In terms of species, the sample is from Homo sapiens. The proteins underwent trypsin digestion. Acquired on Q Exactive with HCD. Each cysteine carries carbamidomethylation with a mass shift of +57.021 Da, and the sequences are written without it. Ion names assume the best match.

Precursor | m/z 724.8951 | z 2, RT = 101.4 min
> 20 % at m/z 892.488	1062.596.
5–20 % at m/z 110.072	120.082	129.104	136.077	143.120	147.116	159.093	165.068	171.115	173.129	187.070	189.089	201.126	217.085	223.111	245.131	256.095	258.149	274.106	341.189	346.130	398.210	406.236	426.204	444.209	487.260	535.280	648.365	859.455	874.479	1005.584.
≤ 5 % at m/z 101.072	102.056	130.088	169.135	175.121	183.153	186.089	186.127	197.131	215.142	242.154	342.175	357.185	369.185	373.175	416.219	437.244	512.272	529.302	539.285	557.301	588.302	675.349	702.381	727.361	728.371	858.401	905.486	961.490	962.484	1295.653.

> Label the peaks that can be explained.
[(102.06, "immonium E"), (120.08, "immonium F"), (129.10, "y1-H2O"), (130.09, "y1-NH3"), (143.12, "internal-LG-CO"), (147.12, "y1"), (171.12, "internal-LG"), (187.07, "b2"), (189.09, "internal-TS"), (201.13, "y2-NH3"), (245.13, "internal-PF"), (256.10, "b3-H2O"), (258.15, "internal-SLG"), (274.11, "b3"), (369.19, "b4-H2O"), (373.18, "internal-DSLG"), (406.24, "y4"), (416.22, "a5"), (426.20, "b5-H2O"), (444.21, "b5"), (487.26, "internal-PFLE"), (529.30, "a6"), (535.28, "y5"), (539.29, "b6-H2O"), (557.30, "b6"), (648.37, "y6"), (874.48, "y8-H2O"), (892.49, "y8"), (1005.58, "y9"), (1062.60, "y10")]

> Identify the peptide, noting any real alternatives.
ADSLGIPFLETSAK, probability 99%

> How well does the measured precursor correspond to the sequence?
The expected m/z is 724.8852, making the error +13.6 ppm.

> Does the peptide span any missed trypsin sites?
No site was missed.

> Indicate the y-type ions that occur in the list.
y1, y4, y5, y6, y8, y9 and y10.

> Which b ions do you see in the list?
b2, b3, b5 and b6.